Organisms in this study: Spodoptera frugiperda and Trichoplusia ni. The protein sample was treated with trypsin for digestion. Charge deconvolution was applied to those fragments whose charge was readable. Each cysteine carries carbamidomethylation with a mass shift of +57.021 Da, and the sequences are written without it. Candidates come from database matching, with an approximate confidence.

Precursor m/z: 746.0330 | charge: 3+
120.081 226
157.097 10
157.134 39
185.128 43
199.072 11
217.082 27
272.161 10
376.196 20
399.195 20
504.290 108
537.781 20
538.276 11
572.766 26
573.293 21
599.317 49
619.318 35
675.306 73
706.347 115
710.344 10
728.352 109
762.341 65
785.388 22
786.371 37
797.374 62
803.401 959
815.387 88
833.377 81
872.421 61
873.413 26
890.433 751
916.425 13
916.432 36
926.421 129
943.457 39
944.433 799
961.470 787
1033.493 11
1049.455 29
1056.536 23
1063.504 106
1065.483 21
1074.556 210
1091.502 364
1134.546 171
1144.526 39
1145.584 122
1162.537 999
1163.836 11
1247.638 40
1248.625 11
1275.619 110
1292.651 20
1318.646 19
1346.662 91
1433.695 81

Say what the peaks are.
* 504.290 = y4
* 619.318 = y5
* 706.347 = y6
* 803.401 = y7
* 890.433 = y8
* 961.470 = y9
* 1074.556 = y10
* 537.781 = y10^2
* 1145.584 = y11
* 573.293 = y11^2
* 1292.651 = y12
* 599.317 = b5
* 728.352 = b6
* 815.387 = b7
* 944.433 = b8
* 1091.502 = b9
* 1162.537 = b10
* 1275.619 = b11
* 1346.662 = b12
* 1433.695 = b13
* 785.388 = y7-H2O
* 786.371 = y7-NH3
* 872.421 = y8-H2O
* 873.413 = y8-NH3
* 943.457 = y9-H2O
* 1056.536 = y10-H2O
* 710.344 = b6-H2O
* 797.374 = b7-H2O
* 399.195 = b7-H2O^2
* 926.421 = b8-H2O
* 1144.526 = b10-H2O
* 572.766 = b10-H2O^2
* 916.432 = a8
* 1063.504 = a9
* 1134.546 = a10
* 157.134 = int AI-CO
* 185.128 = int AI
* 199.072 = int ES-H2O
* 217.082 = int ES
* 272.161 = int IAS
* 120.081 = immonium F

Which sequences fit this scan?
EREAIESEFAIASPSDSNRK
Estimated confidence: 0.99
Alternative assignments: none in contention